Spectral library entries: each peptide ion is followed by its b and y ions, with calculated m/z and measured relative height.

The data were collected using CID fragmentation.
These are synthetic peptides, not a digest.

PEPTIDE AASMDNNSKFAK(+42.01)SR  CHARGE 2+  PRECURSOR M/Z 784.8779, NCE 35
230.114 20 [b3]
262.151 90 [y2]
361.154 20 [b4]
432.257 290 [y3]
433.248 60 [y7²⁺]
476.181 70 [b5]
490.270 20 [y8²⁺]
503.294 579 [y4]
547.291 490 [y9²⁺]
569.253 50 [b11²⁺]
590.224 50 [b6]
604.805 170 [y10²⁺]
650.362 999 [y5]
654.306 10 [b12²⁺]
670.325 370 [y11²⁺]
697.822 30 [b13²⁺]
704.267 90 [b7]
713.841 939 [y12²⁺]
749.359 240 [y13²⁺]
778.457 290 [y6]
791.299 20 [b8]
865.489 360 [y7]
919.394 80 [b9]
979.532 210 [y8]
1066.462 130 [b10]
1093.575 400 [y9]
1137.499 110 [b11]
1208.602 260 [y10]
1307.605 80 [b12]
1339.642 20 [y11]
1394.637 60 [b13]
1426.674 40 [y12]

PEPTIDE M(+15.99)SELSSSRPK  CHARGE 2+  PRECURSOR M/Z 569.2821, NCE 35
235.075 320 [b2]
244.166 150 [y2]
331.185 50 [y6²⁺]
364.117 529 [b3]
387.727 30 [y7²⁺]
400.267 80 [y3]
447.703 30 [b8²⁺]
452.248 90 [y8²⁺]
477.201 160 [b4]
487.299 230 [y4]
495.764 90 [y9²⁺]
574.331 200 [y5]
661.363 999 [y6]
774.447 709 [y7]
894.399 240 [b8]
903.489 180 [y8]
990.521 60 [y9]
991.451 20 [b9]

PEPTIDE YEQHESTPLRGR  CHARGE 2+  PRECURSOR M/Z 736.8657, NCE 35
232.140 70 [y2]
293.113 30 [b2]
350.217 50 [y6²⁺]
393.733 20 [y7²⁺]
421.172 30 [b3]
438.180 10 [b7²⁺]
458.254 30 [y8²⁺]
486.707 10 [b8²⁺]
501.326 60 [y4]
526.783 230 [y9²⁺]
543.249 80 [b9²⁺]
558.231 140 [b4]
590.813 999 [y10²⁺]
598.378 190 [y5]
621.299 60 [b10²⁺]
649.810 120 [b11²⁺]
655.334 100 [y11²⁺]
687.273 619 [b5]
699.426 80 [y6]
774.305 100 [b6]
786.458 519 [y7]
875.353 110 [b7]
915.501 110 [y8]
972.406 20 [b8]
1052.560 40 [y9]
1085.490 60 [b9]
1241.591 110 [b10]
1298.612 170 [b11]

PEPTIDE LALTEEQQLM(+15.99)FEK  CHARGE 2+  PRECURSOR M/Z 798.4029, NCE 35
276.155 74 [y2]
298.213 62 [b3]
399.260 99 [b4]
423.224 629 [y3]
528.303 111 [b5]
570.259 876 [y4]
599.276 37 [y9²⁺]
649.800 321 [y10²⁺]
657.345 160 [b6]
683.343 691 [y5]
706.342 999 [y11²⁺]
741.861 111 [y12²⁺]
785.404 234 [b7]
811.402 456 [y6]
913.463 382 [b8]
939.460 679 [y7]
1026.547 493 [b9]
1068.503 962 [y8]
1173.582 579 [b10]
1197.546 654 [y9]
1298.593 629 [y10]
1320.650 210 [b11]
1411.677 86 [y11]
1449.693 530 [b12]

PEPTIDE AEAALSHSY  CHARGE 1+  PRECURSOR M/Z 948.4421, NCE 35
406.172 310 [y3]
456.245 20 [b5]
493.204 270 [y4]
543.277 30 [b6]
606.288 150 [y5]
677.325 200 [y6]
680.336 539 [b7]
748.362 430 [y7]
767.368 999 [b8]
877.405 10 [y8]

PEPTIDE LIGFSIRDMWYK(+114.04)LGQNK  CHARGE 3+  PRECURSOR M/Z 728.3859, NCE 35
227.175 30 [b2]
261.156 20 [y2]
284.197 20 [b3]
389.214 20 [y3]
401.233 20 [y6²⁺]
431.265 10 [b4]
446.236 70 [y4]
451.758 10 [b8²⁺]
482.764 50 [y7²⁺]
518.297 10 [b5]
559.320 100 [y5]
575.804 30 [y8²⁺]
610.318 30 [b10²⁺]
631.381 20 [b6]
641.324 50 [y9²⁺]
691.850 90 [b11²⁺]
698.838 40 [y10²⁺]
776.888 30 [y11²⁺]
787.482 30 [b7]
801.458 80 [y6]
812.919 60 [b12²⁺]
833.430 80 [y12²⁺]
869.461 50 [b13²⁺]
876.946 120 [y13²⁺]
902.509 30 [b8]
950.480 40 [y14²⁺]
962.001 40 [b15²⁺]
964.521 50 [y7]
978.991 999 [y15²⁺]
1019.022 20 [b16²⁺]
1033.550 30 [b9]
1035.533 70 [y16²⁺]
1150.600 10 [y8]
1219.629 30 [b10]
1382.693 20 [b11]

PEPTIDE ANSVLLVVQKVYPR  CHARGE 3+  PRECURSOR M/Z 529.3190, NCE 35
175.119 25 [y1]
186.087 150 [b2]
272.172 25 [y2]
273.119 50 [b3]
331.703 50 [y5²⁺]
372.188 50 [b4]
395.732 25 [y6²⁺]
435.235 150 [y3]
445.266 125 [y7²⁺]
485.272 62 [b5]
494.801 250 [y8²⁺]
534.303 50 [y4]
551.343 175 [y9²⁺]
576.361 150 [b11²⁺]
598.356 87 [b6]
607.885 749 [y10²⁺]
657.419 549 [y11²⁺]
662.398 37 [y5]
697.424 50 [b7]
700.935 999 [y12²⁺]
757.956 50 [y13²⁺]

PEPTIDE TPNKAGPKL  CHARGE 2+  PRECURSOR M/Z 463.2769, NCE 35
199.108 100 [b2]
243.158 30 [y5²⁺]
260.197 20 [y2]
307.205 10 [y6²⁺]
357.250 50 [y3]
364.227 210 [y7²⁺]
397.730 629 [b8²⁺]
412.753 709 [y8²⁺]
414.271 100 [y4]
441.246 999 [b4]
485.308 140 [y5]
512.283 50 [b5]
569.304 40 [b6]
613.403 80 [y6]
666.357 20 [b7]
727.446 180 [y7]
794.452 10 [b8]
824.499 20 [y8]

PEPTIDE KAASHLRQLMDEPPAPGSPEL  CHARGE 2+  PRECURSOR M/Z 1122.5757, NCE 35
358.197 60 [y3]
445.229 10 [y4]
495.267 10 [b5]
599.304 599 [y6]
608.352 20 [b6]
626.335 10 [b11²⁺]
670.341 50 [y7]
764.453 40 [b7]
767.393 60 [y8]
787.909 40 [b14²⁺]
823.428 90 [b15²⁺]
864.446 999 [y9]
871.954 20 [b16²⁺]
892.511 50 [b8]
900.465 90 [b17²⁺]
943.981 320 [b18²⁺]
987.491 20 [y18²⁺]
992.507 50 [b19²⁺]
993.489 140 [y10]
1005.595 90 [b9]
1023.010 50 [y19²⁺]
1057.028 190 [b20²⁺]
1058.528 220 [y20²⁺]
1108.516 20 [y11]
1136.636 70 [b10]
1239.556 20 [y12]
1251.663 759 [b11]
1352.640 20 [y13]
1380.705 989 [b12]
1477.758 70 [b13]
1636.800 50 [y15]
1645.848 619 [b15]
1749.884 20 [y16]
1799.922 20 [b17]
1886.943 20 [y17]

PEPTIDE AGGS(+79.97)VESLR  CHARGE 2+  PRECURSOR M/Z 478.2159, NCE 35
175.119 929 [y1]
186.087 90 [b3]
252.642 40 [y4²⁺]
288.203 130 [y2]
302.177 30 [y5²⁺]
353.086 40 [b4]
375.235 480 [y3]
385.676 140 [y6²⁺]
414.187 240 [y7²⁺]
442.697 220 [y8²⁺]
452.154 140 [b5]
504.278 889 [y4]
581.197 110 [b6]
603.346 210 [y5]
668.229 80 [b7]
770.344 80 [y6]
781.313 999 [b8]
827.366 90 [y7]
884.387 20 [y8]

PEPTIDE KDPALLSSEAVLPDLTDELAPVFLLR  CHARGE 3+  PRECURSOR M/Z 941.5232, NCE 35
401.287 30 [y3]
525.303 30 [b5]
548.355 50 [y4]
556.303 20 [b11²⁺]
586.837 40 [y10²⁺]
612.845 50 [b12²⁺]
638.387 70 [b6]
647.424 10 [y5]
718.885 20 [b14²⁺]
725.419 30 [b7]
744.477 999 [y6]
751.417 20 [y13²⁺]
775.427 60 [b15²⁺]
799.943 529 [y14²⁺]
812.451 30 [b8]
815.514 759 [y7]
825.951 30 [b16²⁺]
856.485 450 [y15²⁺]
883.465 110 [b17²⁺]
906.019 20 [y16²⁺]
928.598 240 [y8]
947.986 30 [b18²⁺]
1004.528 490 [b19²⁺]
1012.531 50 [b10]
1040.046 789 [b20²⁺]
1049.575 30 [y19²⁺]
1057.641 100 [y9]
1093.091 30 [y20²⁺]
1111.599 370 [b11]
1138.107 30 [b22²⁺]
1149.633 40 [y21²⁺]
1172.667 150 [y10]
1206.175 20 [y22²⁺]
1211.641 70 [b23²⁺]
1224.683 430 [b12]
1268.183 30 [b24²⁺]
1273.715 90 [y11]
1324.725 90 [b25²⁺]
1386.799 10 [y12]
1436.763 10 [b14]
1598.879 100 [y14]
1711.963 20 [y15]

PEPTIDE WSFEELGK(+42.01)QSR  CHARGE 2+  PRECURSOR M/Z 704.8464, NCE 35
262.151 80 [y2]
274.119 40 [b2]
390.210 230 [y3]
421.187 20 [b3]
550.230 100 [b4]
560.315 190 [y4]
568.291 210 [y9²⁺]
611.807 10 [y10²⁺]
617.337 999 [y5]
679.272 110 [b5]
730.421 460 [y6]
792.356 180 [b6]
849.378 50 [b7]
859.463 360 [y7]
988.506 260 [y8]
1019.483 110 [b8]
1135.574 250 [y9]
1147.542 90 [b9]
1222.606 80 [y10]
1234.574 50 [b10]

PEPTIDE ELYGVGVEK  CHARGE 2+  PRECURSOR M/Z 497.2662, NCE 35
243.134 30 [b2]
276.155 40 [y2]
376.203 230 [y7²⁺]
432.245 999 [y4]
432.745 130 [y8²⁺]
531.314 50 [y5]
562.287 10 [b5]
588.335 190 [y6]
751.398 130 [y7]

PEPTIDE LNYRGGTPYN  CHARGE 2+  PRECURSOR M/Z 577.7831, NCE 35
228.134 40 [b2]
296.124 40 [y2]
331.174 20 [b6²⁺]
391.198 20 [b3]
393.177 599 [y3]
430.225 170 [b8²⁺]
464.220 20 [y8²⁺]
494.225 100 [y4]
511.756 450 [b9²⁺]
521.241 50 [y9²⁺]
547.299 100 [b4]
551.246 50 [y5]
604.320 10 [b5]
608.267 30 [y6]
661.342 80 [b6]
762.389 999 [b7]
764.369 150 [y7]
859.442 20 [b8]
927.432 120 [y8]
1022.505 370 [b9]
1041.475 10 [y9]